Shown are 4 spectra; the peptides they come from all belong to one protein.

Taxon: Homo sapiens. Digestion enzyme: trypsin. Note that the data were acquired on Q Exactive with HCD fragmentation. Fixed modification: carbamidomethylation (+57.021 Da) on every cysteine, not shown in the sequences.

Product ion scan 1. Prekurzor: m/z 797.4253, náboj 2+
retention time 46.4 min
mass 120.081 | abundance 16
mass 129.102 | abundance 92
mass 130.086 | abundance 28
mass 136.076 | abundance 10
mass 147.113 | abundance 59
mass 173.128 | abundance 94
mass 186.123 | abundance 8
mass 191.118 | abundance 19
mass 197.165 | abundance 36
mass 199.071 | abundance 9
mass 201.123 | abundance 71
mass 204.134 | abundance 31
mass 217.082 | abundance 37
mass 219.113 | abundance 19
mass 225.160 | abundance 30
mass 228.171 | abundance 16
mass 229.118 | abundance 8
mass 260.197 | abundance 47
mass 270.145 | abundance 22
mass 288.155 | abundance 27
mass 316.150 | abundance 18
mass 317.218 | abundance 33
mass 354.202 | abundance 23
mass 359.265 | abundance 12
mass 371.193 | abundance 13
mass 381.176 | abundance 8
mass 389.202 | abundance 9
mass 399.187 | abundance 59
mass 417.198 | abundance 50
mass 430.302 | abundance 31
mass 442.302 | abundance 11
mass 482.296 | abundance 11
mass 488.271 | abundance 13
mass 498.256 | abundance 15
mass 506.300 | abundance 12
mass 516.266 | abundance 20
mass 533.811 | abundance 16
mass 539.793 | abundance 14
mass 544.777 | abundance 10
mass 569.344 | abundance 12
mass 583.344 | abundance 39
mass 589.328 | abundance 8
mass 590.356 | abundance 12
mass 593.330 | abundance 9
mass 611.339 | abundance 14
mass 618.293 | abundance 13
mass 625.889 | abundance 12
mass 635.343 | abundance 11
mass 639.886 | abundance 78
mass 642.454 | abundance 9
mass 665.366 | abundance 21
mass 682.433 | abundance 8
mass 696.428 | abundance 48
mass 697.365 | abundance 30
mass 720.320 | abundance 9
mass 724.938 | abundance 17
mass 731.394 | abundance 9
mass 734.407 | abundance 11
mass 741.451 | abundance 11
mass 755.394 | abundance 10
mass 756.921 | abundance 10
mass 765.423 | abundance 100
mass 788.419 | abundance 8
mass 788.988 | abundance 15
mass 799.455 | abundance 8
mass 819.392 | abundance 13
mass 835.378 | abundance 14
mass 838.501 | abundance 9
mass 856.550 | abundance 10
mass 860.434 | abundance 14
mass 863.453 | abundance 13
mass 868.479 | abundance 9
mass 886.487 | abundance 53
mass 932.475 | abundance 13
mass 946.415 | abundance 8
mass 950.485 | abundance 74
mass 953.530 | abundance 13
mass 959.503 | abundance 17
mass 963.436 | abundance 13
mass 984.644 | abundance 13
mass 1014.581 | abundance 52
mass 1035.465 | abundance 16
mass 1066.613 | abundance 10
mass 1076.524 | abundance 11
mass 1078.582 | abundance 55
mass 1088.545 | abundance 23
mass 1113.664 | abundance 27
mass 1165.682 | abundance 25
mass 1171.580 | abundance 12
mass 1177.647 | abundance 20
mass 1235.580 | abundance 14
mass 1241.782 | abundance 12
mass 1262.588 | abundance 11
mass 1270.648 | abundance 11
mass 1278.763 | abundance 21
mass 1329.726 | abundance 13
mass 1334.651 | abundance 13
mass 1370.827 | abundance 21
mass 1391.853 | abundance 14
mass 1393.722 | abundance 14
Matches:
1. SLSEVKSEVEM[Oxidation]VIK | 0.99
Annotated peaks: p-CH4SO(2+) = 765.42; a2 = 173.13; y1-H2O = 129.10; y8 = 950.49; b2 = 201.12; y1 = 147.11; b4-H2O = 399.19; y9 = 1078.58; y8-CH4SO = 886.49; y9-CH4SO = 1014.58; b4 = 417.20; y2 = 260.20; y12(2+) = 697.37; y1-NH3 = 130.09; b3 = 288.16; b10 = 1088.55; b3-H2O = 270.15; y12-CH4SO(2+) = 665.37; y10 = 1177.65; b5 = 516.27; internal SEV = 316.15; b9 = 959.50; b5-H2O = 498.26; y9(2+) = 539.79; b11 = 1235.58; b8 = 860.43; y12 = 1393.72; b11(2+) = 618.29; b12 = 1334.65; y12-CH4SO = 1329.73; y8-H2O = 932.48; y7 = 863.45; a5 = 488.27; y4 = 506.30; b11-CH4SO = 1171.58; y3 = 359.27; b12-CH4SO = 1270.65; y4-CH4SO = 442.30; y6 = 734.41; y5 = 635.34; b10(2+) = 544.78; a4 = 389.20; b7 = 731.39; y7-CH4SO = 799.46; y10(2+) = 589.33; p-H2O(2+) = 788.42

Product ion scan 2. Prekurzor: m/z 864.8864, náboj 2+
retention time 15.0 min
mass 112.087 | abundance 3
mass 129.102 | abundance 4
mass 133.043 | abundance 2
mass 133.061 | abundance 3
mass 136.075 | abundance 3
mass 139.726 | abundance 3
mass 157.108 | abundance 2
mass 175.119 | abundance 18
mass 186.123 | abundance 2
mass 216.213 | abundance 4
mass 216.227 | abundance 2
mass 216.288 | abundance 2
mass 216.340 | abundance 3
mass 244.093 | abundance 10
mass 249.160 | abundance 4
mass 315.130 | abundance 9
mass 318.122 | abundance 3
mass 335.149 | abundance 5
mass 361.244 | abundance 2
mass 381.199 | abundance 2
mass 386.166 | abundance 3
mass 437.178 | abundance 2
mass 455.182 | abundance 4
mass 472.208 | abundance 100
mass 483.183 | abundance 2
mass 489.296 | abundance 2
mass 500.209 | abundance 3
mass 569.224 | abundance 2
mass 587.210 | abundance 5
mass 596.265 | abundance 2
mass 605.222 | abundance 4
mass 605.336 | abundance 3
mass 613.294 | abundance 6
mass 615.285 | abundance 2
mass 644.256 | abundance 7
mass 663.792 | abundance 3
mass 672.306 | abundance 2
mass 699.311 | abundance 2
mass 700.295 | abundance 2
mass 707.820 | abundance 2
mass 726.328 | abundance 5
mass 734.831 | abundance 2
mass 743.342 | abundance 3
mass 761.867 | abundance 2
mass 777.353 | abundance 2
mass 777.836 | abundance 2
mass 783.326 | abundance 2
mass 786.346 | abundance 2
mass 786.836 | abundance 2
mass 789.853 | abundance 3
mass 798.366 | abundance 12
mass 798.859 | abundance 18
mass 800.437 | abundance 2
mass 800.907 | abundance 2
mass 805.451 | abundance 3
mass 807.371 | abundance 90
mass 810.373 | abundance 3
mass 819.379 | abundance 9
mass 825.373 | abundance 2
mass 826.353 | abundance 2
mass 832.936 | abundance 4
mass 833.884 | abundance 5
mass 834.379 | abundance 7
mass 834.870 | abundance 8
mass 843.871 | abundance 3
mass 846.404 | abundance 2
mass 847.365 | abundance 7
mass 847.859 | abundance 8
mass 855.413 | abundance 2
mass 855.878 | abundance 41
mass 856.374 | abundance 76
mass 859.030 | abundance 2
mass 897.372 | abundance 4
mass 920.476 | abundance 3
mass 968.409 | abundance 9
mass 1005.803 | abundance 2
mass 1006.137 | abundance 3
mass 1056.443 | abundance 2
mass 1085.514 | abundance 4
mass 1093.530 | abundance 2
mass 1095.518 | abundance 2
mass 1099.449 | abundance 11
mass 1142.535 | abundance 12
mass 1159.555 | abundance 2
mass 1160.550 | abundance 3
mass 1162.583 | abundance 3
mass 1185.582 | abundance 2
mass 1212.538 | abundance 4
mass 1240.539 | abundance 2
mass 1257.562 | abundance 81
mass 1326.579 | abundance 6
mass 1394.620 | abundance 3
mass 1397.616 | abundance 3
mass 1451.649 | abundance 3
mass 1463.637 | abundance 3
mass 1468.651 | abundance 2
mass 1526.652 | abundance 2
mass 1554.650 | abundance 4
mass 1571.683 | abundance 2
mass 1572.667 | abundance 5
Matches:
1. DQAANLMANRGDHCR | 0.99
Annotated peaks: y3 = 472.21; y14(2+) = 807.37; b12 = 1257.56; p-NH3(2+) = 856.37; p-H2O(2+) = 855.88; y14-NH3(2+) = 798.86; y1 = 175.12; y14-H2O(2+) = 798.37; b11 = 1142.54; y9-NH3 = 1099.45; b2 = 244.09; b3 = 315.13; y8-NH3 = 968.41; y5 = 644.26; b6 = 613.29; y11-NH3 = 1326.58; b7-H2O = 726.33; y2 = 335.15; y7-NH3 = 897.37; y3-NH3 = 455.18; b10 = 1085.51; y10-NH3 = 1212.54; b14 = 1554.65; b13 = 1394.62; b4 = 386.17; y13(2+) = 743.34; y2-NH3 = 318.12; y12-NH3 = 1397.62; b5 = 500.21; y11-NH3(2+) = 663.79; imm. R-NH3 = 112.09; y11(2+) = 672.31; y10(2+) = 615.29; b6-NH3 = 596.27; b14(2+) = 777.84; y13-NH3 = 1468.65; y6-NH3 = 783.33; y12(2+) = 707.82; b5-NH3 = 483.18; y13-NH3(2+) = 734.83; a14 = 1526.65; y12-NH3(2+) = 699.31; y1-H2O = 157.11; imm. C(cam) = 133.04; b12-NH3 = 1240.54; y4-H2O = 569.22

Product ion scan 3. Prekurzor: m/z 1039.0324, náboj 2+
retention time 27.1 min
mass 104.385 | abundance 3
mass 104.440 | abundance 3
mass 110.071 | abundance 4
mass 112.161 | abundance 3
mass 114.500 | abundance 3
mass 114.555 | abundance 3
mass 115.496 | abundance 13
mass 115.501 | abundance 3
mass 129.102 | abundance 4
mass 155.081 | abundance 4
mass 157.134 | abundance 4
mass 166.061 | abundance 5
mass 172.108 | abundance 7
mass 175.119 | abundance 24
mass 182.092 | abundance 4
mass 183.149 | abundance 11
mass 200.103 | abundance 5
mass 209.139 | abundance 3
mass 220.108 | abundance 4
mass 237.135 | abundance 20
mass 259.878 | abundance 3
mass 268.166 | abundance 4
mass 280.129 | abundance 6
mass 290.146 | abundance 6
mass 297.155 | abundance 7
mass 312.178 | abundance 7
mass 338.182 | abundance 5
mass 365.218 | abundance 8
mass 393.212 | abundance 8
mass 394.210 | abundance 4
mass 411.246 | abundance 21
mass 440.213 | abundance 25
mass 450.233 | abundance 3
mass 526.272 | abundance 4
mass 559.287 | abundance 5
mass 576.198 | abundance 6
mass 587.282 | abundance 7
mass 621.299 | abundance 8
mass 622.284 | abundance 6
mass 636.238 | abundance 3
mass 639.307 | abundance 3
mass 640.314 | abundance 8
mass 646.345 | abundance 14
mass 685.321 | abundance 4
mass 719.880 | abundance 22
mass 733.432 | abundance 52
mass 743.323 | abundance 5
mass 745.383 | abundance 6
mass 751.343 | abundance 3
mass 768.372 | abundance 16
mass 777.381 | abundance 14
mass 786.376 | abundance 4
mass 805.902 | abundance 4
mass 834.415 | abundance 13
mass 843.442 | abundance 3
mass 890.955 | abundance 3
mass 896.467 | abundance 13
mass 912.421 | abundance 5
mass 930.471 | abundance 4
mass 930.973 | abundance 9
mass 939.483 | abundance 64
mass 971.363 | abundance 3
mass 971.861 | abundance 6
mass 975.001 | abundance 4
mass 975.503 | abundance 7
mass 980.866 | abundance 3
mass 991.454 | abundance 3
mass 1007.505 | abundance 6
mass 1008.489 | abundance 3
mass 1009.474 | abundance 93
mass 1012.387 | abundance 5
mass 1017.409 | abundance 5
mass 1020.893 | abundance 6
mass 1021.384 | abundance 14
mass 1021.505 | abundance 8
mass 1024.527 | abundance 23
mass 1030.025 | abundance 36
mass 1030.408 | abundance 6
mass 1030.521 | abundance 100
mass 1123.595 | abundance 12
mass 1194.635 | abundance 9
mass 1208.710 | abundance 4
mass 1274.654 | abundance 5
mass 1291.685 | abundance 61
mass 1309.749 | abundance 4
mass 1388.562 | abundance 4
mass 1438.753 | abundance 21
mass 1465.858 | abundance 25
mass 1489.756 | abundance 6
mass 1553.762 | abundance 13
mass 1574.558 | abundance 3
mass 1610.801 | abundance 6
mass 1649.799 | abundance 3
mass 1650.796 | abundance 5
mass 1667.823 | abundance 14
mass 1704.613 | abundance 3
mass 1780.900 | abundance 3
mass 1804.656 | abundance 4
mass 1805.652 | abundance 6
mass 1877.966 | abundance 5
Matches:
1. QAPIGGDFPAVQKQNDVHR | 0.99
Annotated peaks: p-NH3(2+) = 1030.52; y17(2+) = 939.48; y11 = 1291.69; p-H2O(2+) = 1030.03; internal PIGGD = 440.21; y1 = 175.12; y8 = 1024.53; y12(2+) = 719.88; y3 = 411.25; y12 = 1438.75; internal VH = 237.14; y6 = 768.37; y15 = 1667.82; y11(2+) = 646.35; y7 = 896.47; y15(2+) = 834.42; y9 = 1123.60; y17-NH3(2+) = 930.97; y10 = 1194.64; b7-H2O = 621.30; y5 = 640.31; b4-NH3 = 393.21; a2 = 172.11; internal PIGGDF = 587.28; y2 = 312.18; y18(2+) iso1 = 975.50; b3 = 297.16; b3-NH3 = 280.13; y14 = 1610.80; b7-NH3 = 622.28; y8-NH3 = 1007.51; y17 = 1877.97; y11-NH3 = 1274.65; b2 = 200.10; y15-NH3 = 1650.80; y4 = 526.27; internal PIG = 268.17; y18(2+) = 975.00; b8 = 786.38; imm. H = 110.07; b2-H2O = 182.09; y17-H2O(2+) = 930.47; y14(2+) = 805.90; y16 = 1780.90; b16-NH3 = 1649.80; y16(2+) = 890.96; b5-NH3 = 450.23; internal VH-CO = 209.14; b7 = 639.31; y6-NH3 = 751.34

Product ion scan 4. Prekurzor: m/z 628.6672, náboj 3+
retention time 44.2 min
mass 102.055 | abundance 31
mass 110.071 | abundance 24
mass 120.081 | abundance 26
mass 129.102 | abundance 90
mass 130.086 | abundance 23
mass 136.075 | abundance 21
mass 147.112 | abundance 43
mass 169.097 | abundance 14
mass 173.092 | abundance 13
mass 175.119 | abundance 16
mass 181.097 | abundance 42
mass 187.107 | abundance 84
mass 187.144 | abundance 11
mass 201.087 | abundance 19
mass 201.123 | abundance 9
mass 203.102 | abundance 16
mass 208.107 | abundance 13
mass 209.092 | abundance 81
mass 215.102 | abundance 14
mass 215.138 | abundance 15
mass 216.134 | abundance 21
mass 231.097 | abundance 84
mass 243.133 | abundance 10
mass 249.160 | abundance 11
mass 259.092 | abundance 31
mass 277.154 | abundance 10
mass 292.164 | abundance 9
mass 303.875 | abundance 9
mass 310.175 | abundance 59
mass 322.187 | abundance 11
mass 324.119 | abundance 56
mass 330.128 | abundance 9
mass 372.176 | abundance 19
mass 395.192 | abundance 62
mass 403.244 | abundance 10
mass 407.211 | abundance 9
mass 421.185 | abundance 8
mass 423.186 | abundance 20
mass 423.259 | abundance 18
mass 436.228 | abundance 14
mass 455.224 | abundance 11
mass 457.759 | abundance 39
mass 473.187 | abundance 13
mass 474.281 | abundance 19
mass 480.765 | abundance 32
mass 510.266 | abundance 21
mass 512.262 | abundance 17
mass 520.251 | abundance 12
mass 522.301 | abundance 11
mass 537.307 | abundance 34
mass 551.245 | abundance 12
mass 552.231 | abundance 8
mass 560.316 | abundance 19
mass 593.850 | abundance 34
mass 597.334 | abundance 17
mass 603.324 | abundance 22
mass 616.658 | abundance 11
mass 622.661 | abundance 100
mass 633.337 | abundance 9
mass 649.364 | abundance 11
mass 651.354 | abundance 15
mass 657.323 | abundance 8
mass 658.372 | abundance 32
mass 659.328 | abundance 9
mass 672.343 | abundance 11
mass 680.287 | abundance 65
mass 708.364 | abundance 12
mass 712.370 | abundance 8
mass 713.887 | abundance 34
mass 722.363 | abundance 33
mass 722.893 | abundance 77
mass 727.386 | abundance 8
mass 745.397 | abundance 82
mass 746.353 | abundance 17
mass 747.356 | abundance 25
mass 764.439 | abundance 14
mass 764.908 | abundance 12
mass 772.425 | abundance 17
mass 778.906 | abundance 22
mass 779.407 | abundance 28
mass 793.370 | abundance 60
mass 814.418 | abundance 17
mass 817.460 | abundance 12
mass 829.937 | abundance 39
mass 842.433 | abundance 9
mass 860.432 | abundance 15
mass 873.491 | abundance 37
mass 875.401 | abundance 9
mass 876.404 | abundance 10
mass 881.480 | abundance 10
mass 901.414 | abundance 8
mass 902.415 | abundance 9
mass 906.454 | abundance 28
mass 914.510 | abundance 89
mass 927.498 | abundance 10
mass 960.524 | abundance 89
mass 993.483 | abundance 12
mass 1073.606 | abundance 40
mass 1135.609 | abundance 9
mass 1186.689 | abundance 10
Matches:
1. QPDVEEILSKGQHLYK | 0.99
Annotated peaks: p-H2O(3+) = 622.66; y1-H2O = 129.10; y8 = 960.52; internal EE-CO = 231.10; internal DV-CO = 187.11; y6 = 745.40; b2-NH3 = 209.09; y12(2+) = 722.89; b6-H2O = 680.29; b7-H2O = 793.37; y2 = 310.18; b3-NH3 = 324.12; y1 = 147.11; y9 = 1073.61; y14(2+) = 829.94; y7 = 873.49; y10(2+) = 593.85; y9(2+) = 537.31; y12-H2O(2+) = 713.89; b13-H2O(2+) = 722.36; y11(2+) = 658.37; y8(2+) = 480.77; internal EE = 259.09; imm. E = 102.06; b14-H2O(2+) iso1 = 779.41; b8-H2O = 906.45; imm. H = 110.07; y1-NH3 = 130.09; b14-H2O(2+) = 778.91; internal SK = 216.13; imm. Y = 136.08; b4-NH3 = 423.19; internal EEI = 372.18; y4 = 560.32; y3 = 423.26; y13(2+) = 772.43; b15-H2O(2+) = 860.43; internal EI-CO = 215.14; internal DV = 215.10; internal GQHL = 436.23; internal DVEE = 473.19; b2-H2O = 208.11; b9-H2O = 993.48; b5-H2O = 551.25; internal LY-CO = 249.16; y11-H2O(2+) = 649.36; internal EI = 243.13; y10 = 1186.69; internal LY = 277.15; internal LS = 201.12; y2-H2O = 292.16; b5-NH3 = 552.23

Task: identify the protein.
Dystrophin (DMD, P11532).